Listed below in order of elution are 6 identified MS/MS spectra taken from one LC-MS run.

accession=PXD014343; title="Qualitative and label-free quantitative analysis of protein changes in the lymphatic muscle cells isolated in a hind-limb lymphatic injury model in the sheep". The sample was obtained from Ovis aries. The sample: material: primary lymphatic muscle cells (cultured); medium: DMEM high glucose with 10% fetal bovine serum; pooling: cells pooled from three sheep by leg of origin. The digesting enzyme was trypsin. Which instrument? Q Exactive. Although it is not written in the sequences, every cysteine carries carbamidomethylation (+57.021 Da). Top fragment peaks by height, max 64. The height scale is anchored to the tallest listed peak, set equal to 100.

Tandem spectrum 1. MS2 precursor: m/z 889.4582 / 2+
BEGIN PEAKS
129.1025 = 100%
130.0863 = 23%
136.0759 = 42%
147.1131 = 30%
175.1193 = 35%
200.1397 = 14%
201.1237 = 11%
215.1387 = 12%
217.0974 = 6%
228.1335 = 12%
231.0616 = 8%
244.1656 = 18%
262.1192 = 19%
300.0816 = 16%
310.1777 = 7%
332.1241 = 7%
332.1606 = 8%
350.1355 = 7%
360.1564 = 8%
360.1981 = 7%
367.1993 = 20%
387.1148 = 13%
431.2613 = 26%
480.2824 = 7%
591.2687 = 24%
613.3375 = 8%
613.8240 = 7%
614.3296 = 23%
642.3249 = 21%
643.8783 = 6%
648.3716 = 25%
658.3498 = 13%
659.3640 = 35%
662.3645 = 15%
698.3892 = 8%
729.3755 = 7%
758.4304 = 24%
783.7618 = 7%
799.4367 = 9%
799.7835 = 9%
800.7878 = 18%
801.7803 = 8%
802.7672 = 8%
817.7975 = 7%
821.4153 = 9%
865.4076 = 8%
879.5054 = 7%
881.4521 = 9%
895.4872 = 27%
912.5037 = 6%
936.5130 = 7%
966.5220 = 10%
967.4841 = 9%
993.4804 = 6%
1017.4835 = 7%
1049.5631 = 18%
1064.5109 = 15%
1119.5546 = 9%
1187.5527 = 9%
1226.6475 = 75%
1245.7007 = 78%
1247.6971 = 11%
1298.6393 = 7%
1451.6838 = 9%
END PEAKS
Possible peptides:
1. DDSSKPVHLTAFLGYK 0.99
Molecular formula: C81H124N20O25
Explained intensity: 37%
Assignments: 147.1131 -> y1, 310.1777 -> y2, 367.1993 -> y3, 480.2824 -> y4, 698.3892 -> y6, 799.4367 -> y7, 1245.7007 -> y11, 231.0616 -> b2, 1298.6393 -> b12, 129.1025 -> y1-H2O, 130.0863 -> y1-NH3, 895.4872 -> y8-NH3, 300.0816 -> b3-H2O, 387.1148 -> b4-H2O, 136.0759 -> immonium Y

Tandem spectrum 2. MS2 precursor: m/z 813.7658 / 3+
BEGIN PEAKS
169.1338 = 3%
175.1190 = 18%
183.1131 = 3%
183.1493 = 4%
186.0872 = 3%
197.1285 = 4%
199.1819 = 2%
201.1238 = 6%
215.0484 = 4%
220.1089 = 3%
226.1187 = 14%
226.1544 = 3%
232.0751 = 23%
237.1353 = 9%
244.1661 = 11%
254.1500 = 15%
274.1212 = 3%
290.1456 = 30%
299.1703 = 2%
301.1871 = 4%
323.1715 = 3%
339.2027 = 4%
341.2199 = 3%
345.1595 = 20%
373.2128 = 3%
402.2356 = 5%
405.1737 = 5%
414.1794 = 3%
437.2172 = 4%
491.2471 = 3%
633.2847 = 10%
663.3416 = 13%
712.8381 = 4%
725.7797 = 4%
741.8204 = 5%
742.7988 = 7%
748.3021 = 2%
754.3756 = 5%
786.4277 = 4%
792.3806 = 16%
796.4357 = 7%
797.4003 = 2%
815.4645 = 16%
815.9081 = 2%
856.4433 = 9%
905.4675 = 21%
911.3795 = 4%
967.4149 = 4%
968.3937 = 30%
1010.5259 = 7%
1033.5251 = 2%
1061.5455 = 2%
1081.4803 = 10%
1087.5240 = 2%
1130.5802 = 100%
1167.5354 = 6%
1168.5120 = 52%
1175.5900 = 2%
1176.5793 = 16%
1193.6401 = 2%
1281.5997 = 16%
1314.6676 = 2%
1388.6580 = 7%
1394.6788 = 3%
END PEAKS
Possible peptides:
1. GAKPQGSLGVDISVPQIEGSISGSR 0.90
Molecular formula: C103H175N31O37
Explained intensity: 31%
Assignments: 175.1190 -> y1, 663.3416 -> y7, 792.3806 -> y8, 905.4675 -> y9, 1033.5251 -> y10, 1130.5802 -> y11, 796.4357 -> b9, 1010.5259 -> b11, 323.1715 -> y7-H2O^2, 339.2027 -> int(PQI)

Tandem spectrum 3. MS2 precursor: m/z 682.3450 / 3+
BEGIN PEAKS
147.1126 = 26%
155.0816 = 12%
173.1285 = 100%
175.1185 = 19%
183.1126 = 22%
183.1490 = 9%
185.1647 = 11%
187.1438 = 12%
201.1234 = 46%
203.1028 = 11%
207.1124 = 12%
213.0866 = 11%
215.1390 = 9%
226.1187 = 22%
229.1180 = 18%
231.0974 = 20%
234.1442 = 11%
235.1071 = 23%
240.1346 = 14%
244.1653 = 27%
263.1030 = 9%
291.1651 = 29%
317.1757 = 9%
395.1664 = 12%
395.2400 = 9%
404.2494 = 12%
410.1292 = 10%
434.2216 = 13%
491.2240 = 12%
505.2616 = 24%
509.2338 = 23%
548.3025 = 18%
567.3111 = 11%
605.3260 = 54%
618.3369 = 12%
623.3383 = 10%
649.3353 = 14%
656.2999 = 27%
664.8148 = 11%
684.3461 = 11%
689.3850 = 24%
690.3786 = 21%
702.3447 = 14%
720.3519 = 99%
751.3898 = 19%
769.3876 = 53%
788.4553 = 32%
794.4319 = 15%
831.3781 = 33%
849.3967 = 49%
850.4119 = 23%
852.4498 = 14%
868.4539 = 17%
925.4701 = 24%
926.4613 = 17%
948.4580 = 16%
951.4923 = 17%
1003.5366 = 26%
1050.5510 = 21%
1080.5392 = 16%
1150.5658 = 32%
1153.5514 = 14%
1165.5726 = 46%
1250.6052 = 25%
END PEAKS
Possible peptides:
1. [-17.0265]-QKGPDFLVTEVENGGSLGSK 0.99
Molecular formula: C89H141N23O32
Explained intensity: 26%
Assignments: 147.1126 -> y1, 234.1442 -> y2, 291.1651 -> y3, 404.2494 -> y4, 548.3025 -> y6, 605.3260 -> y7, 240.1346 -> b2, 509.2338 -> b5, 656.2999 -> b6, 769.3876 -> b7, 868.4539 -> b8, 702.3447 -> y8-NH3, 831.3781 -> y9-NH3, 491.2240 -> b5-H2O, 951.4923 -> b9-H2O, 1080.5392 -> b10-H2O

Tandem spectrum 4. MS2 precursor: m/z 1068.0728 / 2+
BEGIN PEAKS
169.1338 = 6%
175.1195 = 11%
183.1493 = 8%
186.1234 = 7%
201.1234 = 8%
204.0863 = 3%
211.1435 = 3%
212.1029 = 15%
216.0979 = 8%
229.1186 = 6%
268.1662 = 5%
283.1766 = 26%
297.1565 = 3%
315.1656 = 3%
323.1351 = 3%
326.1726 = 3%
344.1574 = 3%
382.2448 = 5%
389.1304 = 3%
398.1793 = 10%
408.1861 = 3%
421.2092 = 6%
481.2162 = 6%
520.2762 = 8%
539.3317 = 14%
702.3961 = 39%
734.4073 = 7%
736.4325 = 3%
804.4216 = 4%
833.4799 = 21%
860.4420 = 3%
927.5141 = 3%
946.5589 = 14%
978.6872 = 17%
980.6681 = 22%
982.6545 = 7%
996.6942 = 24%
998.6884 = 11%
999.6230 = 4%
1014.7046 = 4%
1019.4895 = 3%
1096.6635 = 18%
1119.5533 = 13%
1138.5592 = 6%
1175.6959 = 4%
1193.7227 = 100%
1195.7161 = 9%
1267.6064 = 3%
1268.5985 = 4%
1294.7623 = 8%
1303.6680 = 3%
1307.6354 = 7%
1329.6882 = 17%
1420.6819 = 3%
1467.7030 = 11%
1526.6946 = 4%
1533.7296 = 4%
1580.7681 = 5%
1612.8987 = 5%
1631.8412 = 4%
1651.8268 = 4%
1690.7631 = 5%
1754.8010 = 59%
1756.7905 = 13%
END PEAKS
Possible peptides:
1. EVSQPNWTPPPEVTLVLTK 0.90
Molecular formula: C98H155N23O30
Explained intensity: 25%
Assignments: 1096.6635 -> y10, 1193.7227 -> y11, 1294.7623 -> y12, 229.1186 -> b2, 1175.6959 -> y11-H2O, 201.1234 -> a2, 297.1565 -> int(VSQ-H2O), 315.1656 -> int(VSQ), 326.1726 -> int(PEV), 421.2092 -> int(PPPE), 520.2762 -> int(PPPEV)

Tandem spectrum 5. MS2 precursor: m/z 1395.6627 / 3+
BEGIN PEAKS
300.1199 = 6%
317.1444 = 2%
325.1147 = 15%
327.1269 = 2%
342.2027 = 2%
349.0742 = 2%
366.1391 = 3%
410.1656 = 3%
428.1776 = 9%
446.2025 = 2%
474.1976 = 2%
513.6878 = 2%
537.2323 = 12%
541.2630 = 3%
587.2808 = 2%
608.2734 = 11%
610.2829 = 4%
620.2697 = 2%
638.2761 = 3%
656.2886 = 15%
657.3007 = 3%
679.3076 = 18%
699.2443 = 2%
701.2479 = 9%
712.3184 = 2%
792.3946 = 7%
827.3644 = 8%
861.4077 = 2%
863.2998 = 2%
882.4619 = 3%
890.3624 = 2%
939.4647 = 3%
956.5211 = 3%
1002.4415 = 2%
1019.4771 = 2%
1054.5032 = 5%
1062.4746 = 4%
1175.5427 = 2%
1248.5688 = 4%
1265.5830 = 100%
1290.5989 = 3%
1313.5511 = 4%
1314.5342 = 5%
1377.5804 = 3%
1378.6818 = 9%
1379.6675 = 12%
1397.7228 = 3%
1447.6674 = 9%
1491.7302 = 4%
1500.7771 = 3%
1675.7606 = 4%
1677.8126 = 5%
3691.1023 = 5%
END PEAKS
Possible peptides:
1. SYPDSQLDILIDQGKEDEFLSDGQLLPDNFIAACTEK 0.90
Molecular formula: C183H282N44O66S
Explained intensity: 60%
Assignments: 537.2323 -> y4, 608.2734 -> y5, 679.3076 -> y6, 792.3946 -> y7, 939.4647 -> y8, 1265.5830 -> y11, 1378.6818 -> y12, 1491.7302 -> y13, 1019.4771 -> b9, 1248.5688 -> y11-NH3, 1002.4415 -> b9-NH3, 300.1199 -> int(PDS), 342.2027 -> int(LDI), 428.1776 -> int(PDSQ), 474.1976 -> int(PDNF), 541.2630 -> int(PDSQL), 587.2808 -> int(PDNFI), 656.2886 -> int(PDSQLD)

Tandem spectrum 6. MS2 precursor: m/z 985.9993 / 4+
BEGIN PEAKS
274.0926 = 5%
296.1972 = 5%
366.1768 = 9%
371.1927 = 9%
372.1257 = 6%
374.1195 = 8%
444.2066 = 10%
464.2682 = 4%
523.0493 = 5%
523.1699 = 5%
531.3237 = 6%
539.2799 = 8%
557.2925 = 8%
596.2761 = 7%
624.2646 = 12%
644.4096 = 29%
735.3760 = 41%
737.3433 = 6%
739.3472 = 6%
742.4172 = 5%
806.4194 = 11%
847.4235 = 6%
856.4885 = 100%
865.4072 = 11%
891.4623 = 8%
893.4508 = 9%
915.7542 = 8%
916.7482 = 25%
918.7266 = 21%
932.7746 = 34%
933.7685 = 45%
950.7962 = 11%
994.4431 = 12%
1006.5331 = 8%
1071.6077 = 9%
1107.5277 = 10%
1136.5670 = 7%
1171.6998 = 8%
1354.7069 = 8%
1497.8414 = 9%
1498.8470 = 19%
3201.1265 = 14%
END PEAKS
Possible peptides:
1. LHDEEIQELQAQIQEQHVQIDMDVSKPDLTAALR 0.90
Molecular formula: C168H274N48O59S
Explained intensity: 38%
Assignments: 531.3237 -> y5, 644.4096 -> y6, 856.4885 -> y8, 1071.6077 -> y10, 366.1768 -> b3, 624.2646 -> b5, 737.3433 -> b6, 865.4072 -> b7, 994.4431 -> b8, 1107.5277 -> b9, 742.4172 -> y7-NH3, 371.1927 -> int(EIQ), 374.1195 -> int(DEE)